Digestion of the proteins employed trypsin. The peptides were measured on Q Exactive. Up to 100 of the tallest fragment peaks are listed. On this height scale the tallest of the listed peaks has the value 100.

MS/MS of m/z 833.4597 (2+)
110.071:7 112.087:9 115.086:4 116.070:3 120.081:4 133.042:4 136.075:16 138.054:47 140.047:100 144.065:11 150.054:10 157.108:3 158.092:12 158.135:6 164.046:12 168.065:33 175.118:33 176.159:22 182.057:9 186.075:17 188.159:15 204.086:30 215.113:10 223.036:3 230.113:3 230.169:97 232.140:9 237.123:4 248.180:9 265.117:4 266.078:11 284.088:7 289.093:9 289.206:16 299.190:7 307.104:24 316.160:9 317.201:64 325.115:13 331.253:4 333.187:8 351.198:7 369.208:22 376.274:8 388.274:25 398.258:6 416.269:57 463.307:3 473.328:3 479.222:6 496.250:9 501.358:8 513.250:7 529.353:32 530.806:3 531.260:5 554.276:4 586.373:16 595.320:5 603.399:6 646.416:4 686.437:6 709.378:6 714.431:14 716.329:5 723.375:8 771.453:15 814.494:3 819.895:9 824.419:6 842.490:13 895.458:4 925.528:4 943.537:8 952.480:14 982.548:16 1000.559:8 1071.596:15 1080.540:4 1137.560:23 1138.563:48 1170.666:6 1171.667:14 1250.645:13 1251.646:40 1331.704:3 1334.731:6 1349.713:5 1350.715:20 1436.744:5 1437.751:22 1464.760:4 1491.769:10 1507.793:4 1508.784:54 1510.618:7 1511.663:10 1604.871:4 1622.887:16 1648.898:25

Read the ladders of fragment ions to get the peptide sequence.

The precursor at m/z 833.4597, charge 2+, has a neutral mass of 1664.905 Da.

Here is the y series, read from the C-terminus and starting from water plus a proton (19.018):
y1 175.118: +156.100 = R
y2 232.140: +57.022 = G
y3 333.187: +101.047 = T
y4 496.250: +163.063 = Y
y5 595.320: +99.070 = V
y ion 723.375: +128.055 = a gap, perhaps Q, or A + G
y ion 824.419: +101.044 = T
y ion 895.458: +71.039 = A
y ion 952.480: +57.022 = G
y ion 1080.540: +128.060 = Q
y ion 1137.560: +57.020 = G
y ion 1250.645: +113.085 = L/I
y ion 1349.713: +99.068 = V
Subtract the last y ion from the whole peptide (MH+): 316.20 = S with the terminal +229.16

b ions: N-terminus first, starting mass one proton (1.007):
b1 317.201: +316.194 = S with the terminal +229.16
b2 416.269: +99.068 = V
b3 529.353: +113.084 = L/I
b4 586.373: +57.020 = G
b5 714.431: +128.058 = Q
b6 771.453: +57.022 = G
b7 842.490: +71.037 = A
b8 943.537: +101.047 = T
b9 1000.559: +57.022 = G
b10 1071.596: +71.037 = A
b11 1170.666: +99.070 = V

Result: (+229.16)-SVLGQGATGAVYTGR, 1664.905 Da (calculated). Note that the steps do not separate L from I.

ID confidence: very high
Fragment matches:
mz,ion
112.09,imm(R-17)
136.08,imm(Y)
157.11,y1-18
158.09,y1-17
175.12,y1
215.11,y2-17
230.11,internal-GAT
230.17,intact tag
232.14,y2
289.21,a1
316.16,y3-17
317.20,b1
333.19,y3
388.27,a2
398.26,b2-18
416.27,b2
479.22,y4-17
496.25,y4
501.36,a3
529.35,b3
586.37,b4
595.32,y5
686.44,a5
714.43,b5
723.38,y7
771.45,b6
814.49,a7
824.42,y8
842.49,b7
895.46,y9
925.53,b8-18
943.54,b8
952.48,y10
982.55,b9-18
1000.56,b9
1071.60,b10
1080.54,y11
1137.56,y12
1170.67,b11
1250.65,y13
1331.70,y14-18
1349.71,y14